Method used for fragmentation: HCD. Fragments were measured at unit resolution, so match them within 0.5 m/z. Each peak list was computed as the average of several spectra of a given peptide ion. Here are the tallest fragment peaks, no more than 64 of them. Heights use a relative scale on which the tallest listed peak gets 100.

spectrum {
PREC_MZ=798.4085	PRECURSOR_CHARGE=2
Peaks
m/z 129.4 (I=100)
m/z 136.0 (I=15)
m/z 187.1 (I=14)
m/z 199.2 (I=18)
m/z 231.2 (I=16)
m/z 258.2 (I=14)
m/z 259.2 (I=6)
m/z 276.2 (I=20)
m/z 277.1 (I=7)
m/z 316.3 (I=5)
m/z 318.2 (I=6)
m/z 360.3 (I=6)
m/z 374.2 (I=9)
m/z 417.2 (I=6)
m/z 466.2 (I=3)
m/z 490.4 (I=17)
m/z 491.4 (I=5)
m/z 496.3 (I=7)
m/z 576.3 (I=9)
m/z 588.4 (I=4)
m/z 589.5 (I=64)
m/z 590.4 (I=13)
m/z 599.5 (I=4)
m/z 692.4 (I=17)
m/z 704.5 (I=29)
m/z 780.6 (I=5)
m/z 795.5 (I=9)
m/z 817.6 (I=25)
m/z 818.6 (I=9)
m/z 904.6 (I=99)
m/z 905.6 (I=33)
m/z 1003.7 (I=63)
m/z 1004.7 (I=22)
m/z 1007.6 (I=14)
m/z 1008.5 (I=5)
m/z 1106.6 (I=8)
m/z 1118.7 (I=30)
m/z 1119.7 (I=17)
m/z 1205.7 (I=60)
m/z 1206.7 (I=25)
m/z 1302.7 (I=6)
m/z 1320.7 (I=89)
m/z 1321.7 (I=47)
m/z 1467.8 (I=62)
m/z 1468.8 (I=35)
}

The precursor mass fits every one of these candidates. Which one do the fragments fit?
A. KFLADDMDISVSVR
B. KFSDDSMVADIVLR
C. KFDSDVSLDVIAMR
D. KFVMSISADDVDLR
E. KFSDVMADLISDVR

Option C.

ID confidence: 99%
Fragment matches: y4 (490.4), y5 (589.5), y6 (704.5), y7 (817.6), y8 (904.6), y9 (1003.7), y10 (1118.7), y11 (1205.7), y12 (1320.7), y13 (1467.8), b2 (276.2), b6 (692.4), b9 (1007.6), b10 (1106.6), y3-17 (360.3), y12-18 (1302.7), b2-18 (258.2), b3-17 (374.2), b5-17 (576.3), y4+i (491.4), y5+i (590.4), y7+i (818.6), y8+i (905.6), y9+i (1004.7), b9+i (1008.5), y10+i (1119.7), y11+i (1206.7), y12+i (1321.7), y13+i (1468.8)